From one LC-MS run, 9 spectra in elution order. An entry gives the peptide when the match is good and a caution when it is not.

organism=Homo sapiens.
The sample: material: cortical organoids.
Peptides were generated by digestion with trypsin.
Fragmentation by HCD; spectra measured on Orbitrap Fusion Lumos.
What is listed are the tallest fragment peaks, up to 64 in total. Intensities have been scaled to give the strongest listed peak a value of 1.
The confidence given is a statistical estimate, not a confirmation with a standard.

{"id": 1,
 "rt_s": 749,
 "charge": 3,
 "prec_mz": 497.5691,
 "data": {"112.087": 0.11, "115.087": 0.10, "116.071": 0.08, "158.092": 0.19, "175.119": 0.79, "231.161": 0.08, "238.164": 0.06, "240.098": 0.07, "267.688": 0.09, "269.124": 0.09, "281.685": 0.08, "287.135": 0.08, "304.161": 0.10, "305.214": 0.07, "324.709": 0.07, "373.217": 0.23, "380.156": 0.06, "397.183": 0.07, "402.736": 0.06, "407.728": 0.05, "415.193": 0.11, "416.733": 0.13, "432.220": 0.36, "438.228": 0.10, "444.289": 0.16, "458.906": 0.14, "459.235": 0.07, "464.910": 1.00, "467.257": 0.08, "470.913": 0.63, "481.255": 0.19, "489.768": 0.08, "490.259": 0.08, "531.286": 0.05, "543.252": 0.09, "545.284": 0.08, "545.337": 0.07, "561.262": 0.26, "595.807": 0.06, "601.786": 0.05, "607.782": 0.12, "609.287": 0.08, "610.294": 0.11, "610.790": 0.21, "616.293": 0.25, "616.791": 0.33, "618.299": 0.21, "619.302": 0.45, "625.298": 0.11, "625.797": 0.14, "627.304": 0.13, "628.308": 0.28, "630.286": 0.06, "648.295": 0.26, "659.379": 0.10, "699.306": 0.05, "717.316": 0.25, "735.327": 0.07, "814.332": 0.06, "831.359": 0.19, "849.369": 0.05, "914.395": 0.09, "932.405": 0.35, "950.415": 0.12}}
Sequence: [TMTpro]-RTNS[Phospho]SEQER
ID confidence: 95%
Other possibilities: none in contention
Share of listed intensity explained: 50%; From protein: WD repeat-containing protein 37 (WDR37, Q9Y2I8)
Fragment annotation:
112.087	R-NH3 immonium
158.092	y1-NH3
175.119	y1
231.161	b1²⁺
281.685	b2²⁺
287.135	y2-NH3
304.161	y2
305.214	intact tag
373.217	b4-H3PO4²⁺
415.193	y3-NH3
416.733	b5-H3PO4²⁺
432.220	y3
464.910	p-H3PO4³⁺
481.255	b6-H3PO4²⁺
543.252	y4-H2O
545.284	b7-H3PO4²⁺
545.337	b2-NH3
561.262	y4
630.286	y5-H2O
648.295	y5
659.379	b3-NH3
717.316	y6-H3PO4
831.359	y7-H3PO4
932.405	y8-H3PO4

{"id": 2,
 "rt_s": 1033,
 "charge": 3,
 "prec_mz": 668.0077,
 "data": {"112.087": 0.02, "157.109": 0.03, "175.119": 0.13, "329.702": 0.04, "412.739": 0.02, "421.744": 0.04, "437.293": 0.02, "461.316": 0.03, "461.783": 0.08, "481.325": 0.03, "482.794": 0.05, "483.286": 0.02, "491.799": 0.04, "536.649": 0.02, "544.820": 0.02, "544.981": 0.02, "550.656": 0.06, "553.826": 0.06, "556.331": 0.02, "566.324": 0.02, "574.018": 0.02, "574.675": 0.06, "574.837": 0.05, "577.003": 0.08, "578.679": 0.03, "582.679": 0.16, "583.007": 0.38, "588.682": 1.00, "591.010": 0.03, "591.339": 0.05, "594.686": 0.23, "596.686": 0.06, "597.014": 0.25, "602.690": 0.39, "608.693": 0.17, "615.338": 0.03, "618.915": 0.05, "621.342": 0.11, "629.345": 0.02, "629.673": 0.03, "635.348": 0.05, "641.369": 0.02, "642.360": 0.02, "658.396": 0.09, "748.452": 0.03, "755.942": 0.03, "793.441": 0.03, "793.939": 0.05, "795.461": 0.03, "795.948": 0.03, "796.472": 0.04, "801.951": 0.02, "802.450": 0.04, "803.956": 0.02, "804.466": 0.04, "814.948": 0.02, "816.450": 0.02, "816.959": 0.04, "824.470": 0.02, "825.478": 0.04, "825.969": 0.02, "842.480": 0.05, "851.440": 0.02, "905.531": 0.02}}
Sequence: [TMTpro]-RQS[Phospho]PSPS[Phospho]TRPIRR
ID confidence: 50%
Other possibilities: [TMTpro]-RQS[Phospho]PSPST[Phospho]RPIRR [30%]; another sequence or form [20%]
Same sequence; the site is what is uncertain.
From protein: Serine/arginine repetitive matrix protein 1 (SRRM1, Q8IYB3)
Fragment annotation for the first candidate:
112.087	R-NH3 immonium
157.109	y1-H2O
175.119	y1
329.702	b3-H3PO4²⁺
421.744	b5-H3PO4²⁺
461.316	b1
482.794	y8-H3PO4²⁺
574.837	y10-H3PO4²⁺
635.348	p-H3PO4³⁺
658.396	b3-H3PO4
842.480	b5-H3PO4

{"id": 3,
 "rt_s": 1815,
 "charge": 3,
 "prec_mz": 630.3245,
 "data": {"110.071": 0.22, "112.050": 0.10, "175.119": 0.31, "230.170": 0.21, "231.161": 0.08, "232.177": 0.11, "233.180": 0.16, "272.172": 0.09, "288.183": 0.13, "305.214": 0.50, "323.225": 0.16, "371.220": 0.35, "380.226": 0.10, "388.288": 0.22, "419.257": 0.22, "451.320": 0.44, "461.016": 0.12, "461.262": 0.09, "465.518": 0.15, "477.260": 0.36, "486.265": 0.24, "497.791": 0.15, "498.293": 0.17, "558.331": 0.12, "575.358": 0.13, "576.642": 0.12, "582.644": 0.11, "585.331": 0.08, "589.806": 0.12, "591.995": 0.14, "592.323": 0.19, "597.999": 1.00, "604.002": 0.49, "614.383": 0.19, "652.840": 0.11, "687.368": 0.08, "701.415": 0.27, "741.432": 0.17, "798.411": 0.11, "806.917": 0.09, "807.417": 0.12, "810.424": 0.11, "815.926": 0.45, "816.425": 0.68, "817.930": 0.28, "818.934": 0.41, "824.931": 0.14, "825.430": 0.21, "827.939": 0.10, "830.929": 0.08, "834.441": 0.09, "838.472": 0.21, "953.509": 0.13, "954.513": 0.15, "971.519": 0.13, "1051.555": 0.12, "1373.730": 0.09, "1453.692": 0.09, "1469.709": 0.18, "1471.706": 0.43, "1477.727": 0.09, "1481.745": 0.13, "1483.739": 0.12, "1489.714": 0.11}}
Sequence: [TMTpro]-RNPS[Phospho]PDHSYK[TMTpro]
ID confidence: 75%
Other possibilities: [TMTpro]-RNPSPDHS[Phospho]YK[TMTpro] [20%]
Same sequence; the site is what is uncertain.
From protein: U2 small nuclear ribonucleoprotein auxiliary factor 35 kDa subunit-related protein 2 (ZRSR2, Q15696)
Fragment annotation for the first candidate:
110.071	H immonium
231.161	b1²⁺
288.183	b2²⁺
305.214	intact tag
371.220	b4-H3PO4²⁺
451.320	y1
558.331	b2-NH3
575.358	b2
614.383	y2
701.415	y3
741.432	b4-H3PO4
838.472	y4
953.509	y5
954.513	y5 iso1

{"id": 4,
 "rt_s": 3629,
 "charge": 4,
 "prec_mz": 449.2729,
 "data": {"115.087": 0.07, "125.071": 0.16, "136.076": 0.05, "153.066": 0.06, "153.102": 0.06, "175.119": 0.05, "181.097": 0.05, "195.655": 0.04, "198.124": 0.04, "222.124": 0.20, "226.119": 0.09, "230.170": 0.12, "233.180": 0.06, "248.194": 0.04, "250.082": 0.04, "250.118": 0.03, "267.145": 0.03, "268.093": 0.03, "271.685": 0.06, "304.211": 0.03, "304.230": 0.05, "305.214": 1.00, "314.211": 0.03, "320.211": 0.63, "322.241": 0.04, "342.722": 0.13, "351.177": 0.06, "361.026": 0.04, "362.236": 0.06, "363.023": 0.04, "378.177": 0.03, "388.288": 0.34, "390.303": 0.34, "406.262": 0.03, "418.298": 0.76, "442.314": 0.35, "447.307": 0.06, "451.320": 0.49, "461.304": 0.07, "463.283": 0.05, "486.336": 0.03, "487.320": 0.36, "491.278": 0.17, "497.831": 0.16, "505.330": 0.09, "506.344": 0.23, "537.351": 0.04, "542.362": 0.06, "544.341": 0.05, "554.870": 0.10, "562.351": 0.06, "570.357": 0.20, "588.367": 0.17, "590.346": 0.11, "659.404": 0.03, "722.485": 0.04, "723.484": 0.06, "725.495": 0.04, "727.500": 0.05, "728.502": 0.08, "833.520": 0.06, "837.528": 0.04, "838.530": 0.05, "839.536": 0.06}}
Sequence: [TMTpro]-LST[Phospho]PQK[TMTpro]K[TMTpro]
ID confidence: 90%
Other possibilities: [TMTpro]-LS[Phospho]TPQK[TMTpro]K[TMTpro] [10%]
Same sequence; the site is what is uncertain.
Share of listed intensity explained: 49%
Fragment annotation for the first candidate:
305.214	intact tag
390.303	a1
418.298	b1
442.314	y2²⁺
451.320	y1
487.320	b2-H2O
497.831	y3-NH3²⁺
505.330	b2
506.344	y3²⁺
554.870	y4²⁺
588.367	b3-H3PO4

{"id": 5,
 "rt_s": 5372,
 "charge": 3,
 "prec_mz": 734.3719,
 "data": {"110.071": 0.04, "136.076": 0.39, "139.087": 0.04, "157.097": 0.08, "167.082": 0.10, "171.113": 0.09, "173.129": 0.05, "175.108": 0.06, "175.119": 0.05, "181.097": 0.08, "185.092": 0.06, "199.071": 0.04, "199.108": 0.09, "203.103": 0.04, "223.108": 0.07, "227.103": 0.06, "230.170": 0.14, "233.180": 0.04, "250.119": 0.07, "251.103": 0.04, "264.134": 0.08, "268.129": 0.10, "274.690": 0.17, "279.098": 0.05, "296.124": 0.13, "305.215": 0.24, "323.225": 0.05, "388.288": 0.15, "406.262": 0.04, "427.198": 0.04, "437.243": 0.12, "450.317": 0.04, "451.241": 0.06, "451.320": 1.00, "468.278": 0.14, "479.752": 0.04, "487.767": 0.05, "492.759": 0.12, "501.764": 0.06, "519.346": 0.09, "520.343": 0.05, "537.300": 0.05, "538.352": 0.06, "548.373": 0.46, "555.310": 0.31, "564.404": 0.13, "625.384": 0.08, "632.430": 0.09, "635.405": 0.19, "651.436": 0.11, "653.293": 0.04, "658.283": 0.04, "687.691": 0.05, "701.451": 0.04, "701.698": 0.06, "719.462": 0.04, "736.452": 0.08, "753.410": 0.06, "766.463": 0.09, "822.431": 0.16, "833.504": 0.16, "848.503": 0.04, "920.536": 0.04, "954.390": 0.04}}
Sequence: [TMTpro]-YSPTS[Phospho]PTYSPTSPK[TMTpro]
ID confidence: 90%
Other possibilities: none in contention
Share of listed intensity explained: 59%; From protein: DNA-directed RNA polymerase II subunit RPB1 (POLR2A, P24928)
Fragment annotation:
136.076	Y immonium
157.097	internal SP-CO
167.082	internal SP-H2O
171.113	internal PT-CO
181.097	internal PT-H2O
185.092	internal SP
199.108	internal PT
223.108	internal YS-CO
251.103	internal YS
274.690	y2²⁺
305.215	intact tag
451.320	y1
468.278	b1
537.300	b2-H2O
548.373	y2
555.310	b2
635.405	y3
736.452	y4
753.410	b4
822.431	b5-H3PO4
833.504	y5
920.536	y6

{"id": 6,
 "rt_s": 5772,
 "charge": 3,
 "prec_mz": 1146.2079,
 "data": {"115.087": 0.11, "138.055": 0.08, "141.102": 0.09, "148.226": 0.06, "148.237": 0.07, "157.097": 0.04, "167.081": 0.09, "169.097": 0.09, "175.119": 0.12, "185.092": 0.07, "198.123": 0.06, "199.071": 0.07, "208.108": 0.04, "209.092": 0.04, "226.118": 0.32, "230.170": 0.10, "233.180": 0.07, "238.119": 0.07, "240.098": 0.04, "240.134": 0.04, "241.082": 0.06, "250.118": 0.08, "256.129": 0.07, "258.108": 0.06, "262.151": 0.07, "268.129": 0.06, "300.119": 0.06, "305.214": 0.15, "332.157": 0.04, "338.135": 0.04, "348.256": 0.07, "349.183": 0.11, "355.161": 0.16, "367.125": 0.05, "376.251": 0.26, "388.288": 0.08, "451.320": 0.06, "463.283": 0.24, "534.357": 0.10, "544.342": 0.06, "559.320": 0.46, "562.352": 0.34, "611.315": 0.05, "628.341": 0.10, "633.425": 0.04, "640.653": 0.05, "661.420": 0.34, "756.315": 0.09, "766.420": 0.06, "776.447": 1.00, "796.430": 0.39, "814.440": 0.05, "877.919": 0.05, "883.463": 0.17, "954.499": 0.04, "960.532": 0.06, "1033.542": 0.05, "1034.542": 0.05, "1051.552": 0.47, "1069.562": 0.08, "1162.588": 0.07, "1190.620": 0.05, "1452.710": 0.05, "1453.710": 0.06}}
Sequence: [TMTpro]-ASVVDPSTESSPAPQEGSEQPASPAS[Phospho]PLSSR
ID confidence: 95%
Other possibilities: none in contention
Share of listed intensity explained: 78%; From protein: TBC1 domain family member 9B (TBC1D9B, Q66K14)
Fragment annotation:
141.102	internal PA-CO
157.097	internal PS-CO
167.081	internal PS-H2O
169.097	internal PA
175.119	y1
185.092	internal PS
198.123	internal PQ-CO
226.118	internal PQ
238.119	internal SPA-H2O
240.098	internal QE-H2O
256.129	internal SPA
258.108	internal QE
262.151	y2
300.119	internal DPS
305.214	intact tag
332.157	y3-NH3
348.256	a1
349.183	y3
355.161	internal PQE
376.251	b1
463.283	b2
534.357	a3
544.342	b3-H2O
559.320	y5
562.352	b3
628.341	y6-H3PO4
633.425	a4
661.420	b4
776.447	b5
796.430	y8-H3PO4
883.463	y9-H3PO4
954.499	y10-H3PO4
960.532	b7
1051.552	y11-H3PO4
1190.620	b9
1452.710	y15-H3PO4
1453.710	y15-H3PO4 iso1

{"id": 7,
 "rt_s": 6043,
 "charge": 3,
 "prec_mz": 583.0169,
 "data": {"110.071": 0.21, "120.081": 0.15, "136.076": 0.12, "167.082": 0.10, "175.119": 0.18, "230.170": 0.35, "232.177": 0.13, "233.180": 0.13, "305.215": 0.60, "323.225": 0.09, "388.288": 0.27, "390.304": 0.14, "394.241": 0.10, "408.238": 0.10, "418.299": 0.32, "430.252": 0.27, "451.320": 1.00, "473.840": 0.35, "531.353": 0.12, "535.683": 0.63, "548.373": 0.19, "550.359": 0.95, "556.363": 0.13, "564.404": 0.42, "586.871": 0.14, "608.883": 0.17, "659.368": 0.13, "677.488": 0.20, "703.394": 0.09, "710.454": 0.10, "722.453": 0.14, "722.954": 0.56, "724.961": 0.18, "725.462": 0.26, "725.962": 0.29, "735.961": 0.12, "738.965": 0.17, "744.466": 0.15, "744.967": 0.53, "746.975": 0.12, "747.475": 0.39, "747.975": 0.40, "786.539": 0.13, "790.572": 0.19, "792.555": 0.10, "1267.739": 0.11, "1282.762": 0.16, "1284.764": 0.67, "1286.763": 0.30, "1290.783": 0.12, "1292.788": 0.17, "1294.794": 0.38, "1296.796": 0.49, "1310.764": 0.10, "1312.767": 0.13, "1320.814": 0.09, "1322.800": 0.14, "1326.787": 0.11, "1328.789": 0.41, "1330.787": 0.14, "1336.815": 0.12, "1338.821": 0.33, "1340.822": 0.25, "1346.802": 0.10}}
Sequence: [TMTpro]-ITS[Phospho]DRLLIK[TMTpro]
ID confidence: 55%
Other possibilities: [TMTpro]-IT[Phospho]SDRLLIK[TMTpro] [40%]
Same sequence; the site is what is uncertain.
Fragment annotation for the first candidate:
305.215	intact tag
390.304	a1
418.299	b1
430.252	b5-H3PO4²⁺
451.320	y1
473.840	y5²⁺
531.353	y6²⁺
550.359	p-H3PO4³⁺
564.404	y2
677.488	y3
703.394	b4-H3PO4
790.572	y4

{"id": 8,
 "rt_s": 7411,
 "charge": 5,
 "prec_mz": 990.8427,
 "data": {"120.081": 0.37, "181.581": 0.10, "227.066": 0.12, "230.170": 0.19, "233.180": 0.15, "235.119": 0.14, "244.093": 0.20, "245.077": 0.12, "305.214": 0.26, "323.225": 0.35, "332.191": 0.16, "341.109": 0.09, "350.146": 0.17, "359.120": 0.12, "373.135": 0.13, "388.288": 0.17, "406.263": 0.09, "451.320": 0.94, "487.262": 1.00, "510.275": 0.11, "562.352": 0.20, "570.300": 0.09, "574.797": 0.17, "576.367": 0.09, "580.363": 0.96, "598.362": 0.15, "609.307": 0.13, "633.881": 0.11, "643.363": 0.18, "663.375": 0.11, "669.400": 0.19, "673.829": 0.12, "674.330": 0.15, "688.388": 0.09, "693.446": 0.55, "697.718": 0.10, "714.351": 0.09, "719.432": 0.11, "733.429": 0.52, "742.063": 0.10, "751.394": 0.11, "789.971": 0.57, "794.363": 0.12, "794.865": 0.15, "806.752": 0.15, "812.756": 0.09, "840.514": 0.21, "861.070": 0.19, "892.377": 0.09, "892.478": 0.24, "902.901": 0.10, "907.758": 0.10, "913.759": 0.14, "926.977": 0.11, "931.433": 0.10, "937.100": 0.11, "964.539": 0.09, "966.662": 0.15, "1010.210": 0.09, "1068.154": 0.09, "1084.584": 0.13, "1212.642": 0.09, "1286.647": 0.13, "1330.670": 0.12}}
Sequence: [TMTpro]-RSDVQEES[Phospho]EGS[Phospho]DTDDNK[TMTpro]DSAAFEDNEVQDEFLEK[TMTpro]
ID confidence: 35%
Other possibilities: [TMTpro]-RSDVQEES[Phospho]EGSDTDDNK[TMTpro]DS[Phospho]AAFEDNEVQDEFLEK[TMTpro] [30%]; [TMTpro]-RSDVQEES[Phospho]EGSDT[Phospho]DDNK[TMTpro]DSAAFEDNEVQDEFLEK[TMTpro] [25%]
Same sequence; the site is what is uncertain.
From protein: Tyrosine-protein kinase BAZ1B (BAZ1B, Q9UIG0)
Fragment annotation for the first candidate:
120.081	F immonium
305.214	intact tag
332.191	b3²⁺
341.109	internal EDN-H2O
359.120	internal EDN
373.135	internal QDE
451.320	y1
510.275	b6²⁺
562.352	y2-H2O
574.797	b7²⁺
580.363	y2
609.307	b8-H3PO4²⁺
663.375	b3
673.829	b9-H3PO4²⁺
674.330	b9-H3PO4²⁺ iso1
693.446	y3
840.514	y4
1084.584	y6
1212.642	y7

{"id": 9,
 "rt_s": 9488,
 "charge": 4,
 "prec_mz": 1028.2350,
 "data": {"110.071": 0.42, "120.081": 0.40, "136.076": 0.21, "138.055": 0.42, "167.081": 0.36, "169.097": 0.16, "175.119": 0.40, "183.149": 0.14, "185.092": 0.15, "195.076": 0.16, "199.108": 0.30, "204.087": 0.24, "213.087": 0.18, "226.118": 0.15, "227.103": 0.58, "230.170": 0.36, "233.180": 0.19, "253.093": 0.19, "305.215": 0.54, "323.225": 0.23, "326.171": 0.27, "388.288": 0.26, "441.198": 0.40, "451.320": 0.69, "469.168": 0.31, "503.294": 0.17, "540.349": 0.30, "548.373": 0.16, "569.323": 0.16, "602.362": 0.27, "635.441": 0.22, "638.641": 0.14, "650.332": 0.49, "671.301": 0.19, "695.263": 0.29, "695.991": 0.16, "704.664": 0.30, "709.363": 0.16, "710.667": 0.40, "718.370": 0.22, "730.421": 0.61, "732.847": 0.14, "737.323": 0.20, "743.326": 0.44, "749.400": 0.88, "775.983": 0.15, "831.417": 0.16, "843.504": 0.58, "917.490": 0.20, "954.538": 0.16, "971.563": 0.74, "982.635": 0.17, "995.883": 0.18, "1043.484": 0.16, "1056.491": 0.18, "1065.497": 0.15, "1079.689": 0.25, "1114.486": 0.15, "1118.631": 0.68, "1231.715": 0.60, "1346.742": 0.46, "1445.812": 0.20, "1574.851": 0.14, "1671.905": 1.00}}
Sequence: [TMTpro]-K[TMTpro]TS[Phospho]DDGGDS[Phospho]PEHDTDIPEVDLFQLQVNTLR
ID confidence: 60%
Other possibilities: [TMTpro]-K[TMTpro]T[Phospho]SDDGGDS[Phospho]PEHDTDIPEVDLFQLQVNTLR [30%]; [TMTpro]-K[TMTpro]TS[Phospho]DDGGDSPEHDT[Phospho]DIPEVDLFQLQVNTLR [5%]
Same sequence; the site is what is uncertain.
From protein: Histone deacetylase complex subunit SAP30L (SAP30L, Q9HAJ7)
Fragment annotation for the first candidate:
110.071	H immonium
120.081	F immonium
175.119	y1
305.215	intact tag
326.171	internal DIP
441.198	internal PEVD
469.168	internal HDTD
503.294	y4
569.323	b5-H3PO4²⁺
602.362	y5
695.263	internal PEHDTD
730.421	y6
732.847	b8²⁺
775.983	b15³⁺
843.504	y7
954.538	y8-NH3
971.563	y8
1114.486	b15-H3PO4²⁺
1118.631	y9
1231.715	y10
1346.742	y11
1445.812	y12
1574.851	y13
1671.905	y14